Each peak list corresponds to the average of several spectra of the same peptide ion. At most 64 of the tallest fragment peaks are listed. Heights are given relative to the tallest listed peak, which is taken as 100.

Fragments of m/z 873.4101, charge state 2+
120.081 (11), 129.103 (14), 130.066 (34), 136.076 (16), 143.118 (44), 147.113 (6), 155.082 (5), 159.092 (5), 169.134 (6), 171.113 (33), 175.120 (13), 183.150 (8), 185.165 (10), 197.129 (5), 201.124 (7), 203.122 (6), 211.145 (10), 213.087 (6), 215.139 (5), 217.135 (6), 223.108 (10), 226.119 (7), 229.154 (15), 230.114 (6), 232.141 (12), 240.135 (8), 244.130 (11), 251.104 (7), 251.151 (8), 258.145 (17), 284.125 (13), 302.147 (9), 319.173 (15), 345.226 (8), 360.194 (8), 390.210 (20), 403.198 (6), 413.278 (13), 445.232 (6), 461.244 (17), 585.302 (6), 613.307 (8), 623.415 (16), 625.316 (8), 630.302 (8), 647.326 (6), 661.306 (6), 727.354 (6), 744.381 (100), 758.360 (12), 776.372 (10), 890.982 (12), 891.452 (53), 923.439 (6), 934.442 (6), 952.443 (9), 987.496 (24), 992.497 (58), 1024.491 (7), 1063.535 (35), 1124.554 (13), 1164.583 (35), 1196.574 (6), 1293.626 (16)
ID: GISY(diox)ETATFPWAASGR (confident, 99%)
Chemical formula: C78H112N20O26
Cleavages seen: 14 of 15
Source protein: Dihydrolipoyl dehydrogenase (lpdA, P0A9P0)
Taxon: Escherichia coli
Assignments: {"imm. F": 120.081, "imm. Y": 136.076, "a2": 143.118, "imm. W": 159.092, "b2": 171.113, "y1": 175.120, "internal IS": 201.124, "internal AAS": 230.114, "y2": 232.141, "b3-H2O": 240.135, "b3": 258.145, "y3-NH3": 302.147, "y3": 319.173, "y4": 390.210, "y5": 461.244, "y6-NH3": 630.302, "y6": 647.326, "y7-NH3": 727.354, "y7": 744.381, "y8": 891.452, "y9": 992.497, "y10": 1063.535, "y11": 1164.583, "y12": 1293.626}

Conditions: The biological material was derived from Escherichia coli. The experiment used HCD for fragmentation.